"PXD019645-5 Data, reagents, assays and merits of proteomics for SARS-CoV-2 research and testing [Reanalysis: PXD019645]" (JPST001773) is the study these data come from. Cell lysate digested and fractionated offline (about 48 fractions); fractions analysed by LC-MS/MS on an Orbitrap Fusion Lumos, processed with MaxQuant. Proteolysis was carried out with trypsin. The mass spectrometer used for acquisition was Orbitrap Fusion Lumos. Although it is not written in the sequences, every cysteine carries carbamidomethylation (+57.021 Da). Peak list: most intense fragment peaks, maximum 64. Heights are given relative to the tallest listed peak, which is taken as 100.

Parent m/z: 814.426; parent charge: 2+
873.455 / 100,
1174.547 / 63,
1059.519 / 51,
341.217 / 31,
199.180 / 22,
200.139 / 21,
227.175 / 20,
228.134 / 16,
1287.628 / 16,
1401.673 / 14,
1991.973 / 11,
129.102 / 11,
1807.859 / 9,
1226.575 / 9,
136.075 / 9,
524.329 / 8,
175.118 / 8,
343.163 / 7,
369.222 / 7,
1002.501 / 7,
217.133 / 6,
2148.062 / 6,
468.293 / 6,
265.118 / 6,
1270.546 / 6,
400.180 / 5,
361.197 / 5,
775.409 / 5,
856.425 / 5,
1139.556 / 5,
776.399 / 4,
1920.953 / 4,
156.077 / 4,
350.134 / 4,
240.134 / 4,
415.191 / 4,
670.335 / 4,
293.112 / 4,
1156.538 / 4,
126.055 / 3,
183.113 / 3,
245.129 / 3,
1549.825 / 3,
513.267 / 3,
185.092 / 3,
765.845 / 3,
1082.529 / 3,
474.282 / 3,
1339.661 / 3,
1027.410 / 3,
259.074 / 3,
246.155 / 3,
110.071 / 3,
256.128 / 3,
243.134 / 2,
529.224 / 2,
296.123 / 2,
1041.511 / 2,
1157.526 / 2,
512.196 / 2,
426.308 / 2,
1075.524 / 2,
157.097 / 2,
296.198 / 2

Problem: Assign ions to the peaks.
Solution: 175.118 y1 +R; 361.197 y2 +W; 474.282 y3 +I; 776.399 y6 +SSQ; 873.455 y7 +P; 1002.501 y8 +E; 1059.519 y9 +G; 1174.547 y10 +D; 1287.628 y11 +I; 1401.673 y12 +N; 227.175 b2 +LL; 341.217 b3 +N; 856.425 y7-NH3; 1041.511 y9-H2O; 1156.538 y10-H2O; 1157.526 y10-NH3; 199.180 a2; 157.097 int. PS-CO; 185.092 int. PS; 200.139 int. LN-CO; 228.134 int. LN; 343.163 int. NID; 400.180 int. NIDG; 513.267 int. PSSQI

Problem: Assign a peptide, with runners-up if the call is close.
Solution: LLNIDGEPSSQIWR [99%]

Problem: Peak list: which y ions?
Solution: y1, y2, y3, y6, y7, y8, y9, y10, y11 and y12.

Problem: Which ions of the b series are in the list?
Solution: b2 and b3.

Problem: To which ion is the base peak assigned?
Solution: It is y7 at m/z 873.455: the last 7 residues (PSSQIWR), charge 1+.

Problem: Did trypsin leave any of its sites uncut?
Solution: No.